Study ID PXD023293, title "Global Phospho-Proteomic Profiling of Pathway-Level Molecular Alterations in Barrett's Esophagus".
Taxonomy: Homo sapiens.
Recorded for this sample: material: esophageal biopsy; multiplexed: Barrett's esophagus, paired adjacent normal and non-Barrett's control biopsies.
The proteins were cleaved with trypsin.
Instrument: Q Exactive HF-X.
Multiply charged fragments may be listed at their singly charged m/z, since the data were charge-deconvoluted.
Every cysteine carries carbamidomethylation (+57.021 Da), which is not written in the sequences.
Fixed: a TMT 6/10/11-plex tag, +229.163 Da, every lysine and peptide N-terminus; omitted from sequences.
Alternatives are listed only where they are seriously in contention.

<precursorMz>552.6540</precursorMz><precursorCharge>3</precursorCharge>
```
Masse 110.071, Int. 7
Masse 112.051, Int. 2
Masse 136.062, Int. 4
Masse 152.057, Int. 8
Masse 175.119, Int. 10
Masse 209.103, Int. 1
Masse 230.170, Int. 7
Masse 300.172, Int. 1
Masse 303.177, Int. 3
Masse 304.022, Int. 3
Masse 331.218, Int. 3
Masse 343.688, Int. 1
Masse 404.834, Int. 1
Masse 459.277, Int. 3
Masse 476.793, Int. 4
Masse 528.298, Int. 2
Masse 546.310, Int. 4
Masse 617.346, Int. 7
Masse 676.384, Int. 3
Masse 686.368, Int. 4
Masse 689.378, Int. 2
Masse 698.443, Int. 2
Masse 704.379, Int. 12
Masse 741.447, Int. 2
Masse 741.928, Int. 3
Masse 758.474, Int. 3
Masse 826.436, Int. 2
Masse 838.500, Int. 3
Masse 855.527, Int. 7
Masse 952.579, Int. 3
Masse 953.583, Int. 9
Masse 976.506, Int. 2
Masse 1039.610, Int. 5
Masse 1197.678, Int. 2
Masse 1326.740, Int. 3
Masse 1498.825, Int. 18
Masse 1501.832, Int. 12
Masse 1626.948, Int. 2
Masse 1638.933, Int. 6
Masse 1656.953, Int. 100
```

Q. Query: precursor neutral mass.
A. 1654.940 Da, the result of (m/z minus 1.00728) times 3.

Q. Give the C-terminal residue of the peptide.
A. That is arginine (R).

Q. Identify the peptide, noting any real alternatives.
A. TQSASPPPKER
Confidence: very strong, 99%

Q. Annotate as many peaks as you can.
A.
175.119  y1+
230.170  tag ion
331.218  b1+
459.277  b2+
476.793  y6++
528.298  b3-H2O+
546.310  b3+
617.346  b4+
676.384  a5+
686.368  b5-H2O+
704.379  b5+
741.447  y4-NH3+
758.474  y4+
838.500  y5-NH3+
855.527  y5+
952.579  y6+
1039.610  y7+
1197.678  y9+

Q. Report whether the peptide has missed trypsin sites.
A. 1 found, after K9.

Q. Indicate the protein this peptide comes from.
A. LINE-1 retrotransposable element ORF1 protein (L1RE1, Q9UN81), residues 14 to 24.